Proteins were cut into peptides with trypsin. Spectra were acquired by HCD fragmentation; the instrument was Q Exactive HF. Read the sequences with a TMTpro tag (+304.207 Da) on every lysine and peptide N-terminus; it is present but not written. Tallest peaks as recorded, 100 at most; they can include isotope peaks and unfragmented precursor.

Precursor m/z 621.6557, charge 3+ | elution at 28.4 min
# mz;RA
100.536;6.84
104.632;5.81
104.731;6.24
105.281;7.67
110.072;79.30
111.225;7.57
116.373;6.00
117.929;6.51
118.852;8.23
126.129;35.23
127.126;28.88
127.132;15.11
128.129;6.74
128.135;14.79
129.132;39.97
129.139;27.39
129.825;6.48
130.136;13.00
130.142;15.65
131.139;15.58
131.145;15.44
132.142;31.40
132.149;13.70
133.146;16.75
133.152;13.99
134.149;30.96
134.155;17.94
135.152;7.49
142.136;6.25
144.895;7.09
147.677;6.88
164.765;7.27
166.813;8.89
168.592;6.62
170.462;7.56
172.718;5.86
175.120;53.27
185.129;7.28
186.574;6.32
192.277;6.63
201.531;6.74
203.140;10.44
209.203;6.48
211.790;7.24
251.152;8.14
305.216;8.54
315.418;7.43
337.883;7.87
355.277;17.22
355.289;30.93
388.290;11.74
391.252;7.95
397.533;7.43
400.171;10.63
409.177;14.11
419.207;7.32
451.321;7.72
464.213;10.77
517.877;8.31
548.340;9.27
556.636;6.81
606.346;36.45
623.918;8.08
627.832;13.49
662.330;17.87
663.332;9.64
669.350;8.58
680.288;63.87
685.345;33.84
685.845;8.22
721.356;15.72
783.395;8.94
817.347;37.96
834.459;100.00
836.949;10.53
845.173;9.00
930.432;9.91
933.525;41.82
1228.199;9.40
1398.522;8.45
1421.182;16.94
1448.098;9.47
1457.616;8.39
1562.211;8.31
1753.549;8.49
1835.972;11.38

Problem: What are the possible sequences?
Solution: ETALDVLHSESSDR - 0.99

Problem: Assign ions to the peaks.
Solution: 110.072 [immonium H], 126.129 [reporter ion], 127.126 [reporter ion], 127.132 [reporter ion], 128.129 [reporter ion], 128.135 [reporter ion], 129.132 [reporter ion], 129.139 [reporter ion], 130.136 [reporter ion], 130.142 [reporter ion], 131.139 [reporter ion], 131.145 [reporter ion], 132.142 [reporter ion], 132.149 [reporter ion], 133.146 [reporter ion], 133.152 [reporter ion], 134.149 [reporter ion], 134.155 [reporter ion], 135.152 [reporter ion], 175.120 [y1], 185.129 [int AL], 251.152 [int LH], 305.216 [whole tag], 400.171 [y7-18(2+)], 409.177 [y7(2+)], 464.213 [y4], 606.346 [b3], 680.288 [y6], 817.347 [y7], 834.459 [b5], 930.432 [y8], 933.525 [b6]

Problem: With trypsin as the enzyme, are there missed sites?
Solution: Zero missed sites.

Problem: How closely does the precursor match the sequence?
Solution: Calc. m/z 621.6520, error +5.9 ppm.